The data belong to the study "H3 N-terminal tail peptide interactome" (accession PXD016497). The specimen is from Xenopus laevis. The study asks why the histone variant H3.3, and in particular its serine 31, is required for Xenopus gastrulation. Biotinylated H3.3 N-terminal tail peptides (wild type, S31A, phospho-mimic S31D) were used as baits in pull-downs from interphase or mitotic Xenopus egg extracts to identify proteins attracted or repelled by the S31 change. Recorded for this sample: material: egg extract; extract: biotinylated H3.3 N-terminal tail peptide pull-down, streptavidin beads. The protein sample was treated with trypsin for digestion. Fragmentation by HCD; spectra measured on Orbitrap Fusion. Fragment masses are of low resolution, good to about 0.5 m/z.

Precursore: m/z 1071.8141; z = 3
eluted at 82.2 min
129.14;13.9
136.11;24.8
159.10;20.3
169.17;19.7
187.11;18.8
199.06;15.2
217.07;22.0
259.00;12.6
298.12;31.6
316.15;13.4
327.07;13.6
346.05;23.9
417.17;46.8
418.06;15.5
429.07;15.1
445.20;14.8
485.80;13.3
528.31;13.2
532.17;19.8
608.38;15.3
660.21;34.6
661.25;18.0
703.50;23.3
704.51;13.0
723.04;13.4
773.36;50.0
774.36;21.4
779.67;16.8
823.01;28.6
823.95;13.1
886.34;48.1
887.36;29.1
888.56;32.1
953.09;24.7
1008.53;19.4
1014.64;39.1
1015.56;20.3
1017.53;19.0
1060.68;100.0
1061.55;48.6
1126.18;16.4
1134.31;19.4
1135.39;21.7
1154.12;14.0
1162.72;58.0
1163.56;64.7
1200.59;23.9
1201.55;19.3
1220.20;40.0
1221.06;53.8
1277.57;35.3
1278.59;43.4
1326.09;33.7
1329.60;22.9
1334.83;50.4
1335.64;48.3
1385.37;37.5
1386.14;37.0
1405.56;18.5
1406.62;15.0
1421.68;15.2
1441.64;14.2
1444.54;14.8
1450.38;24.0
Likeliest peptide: VSEETNDDGFSQEMSLDEWKLLQDQNR
Conf.: high, 99%
PTMs: none
Formula: C134H205N37O53S
Explained intensity: 56%
Bonds covered: 19 of 26
Precursor neutral mass: 3212.420 Da
Residues the ladder does not order: V1-S2, N6-D7, S11-Q12, S15-L16, L22-Q23, Q25-R27
Ions assigned:
* 187.11 = b2
* 298.12 = b3-H2O
* 316.15 = b3
* 417.17 = y3
* 418.06 = y3 M+1
* 445.20 = b4
* 532.17 = y4
* 660.21 = y5 or b6
* 723.04 = y11 2+
* 773.36 = y6
* 774.36 = y6 M+1
* 823.01 = y13 2+
* 886.34 = y7
* 887.36 = y7 M+1
* 888.56 = y14 2+
* 953.09 = y15 2+
* 1014.64 = y8
* 1015.56 = y8 M+1
* 1060.68 = y17 2+
* 1134.31 = y18 2+
* 1162.72 = y19 2+
* 1200.59 = y9
* 1201.55 = y9 M+1
* 1220.20 = y20 2+
* 1221.06 = b21 2+
* 1277.57 = y21 2+ or b22 2+
* 1329.60 = y10
* 1334.83 = y22 2+
* 1385.37 = y23 2+
* 1444.54 = y11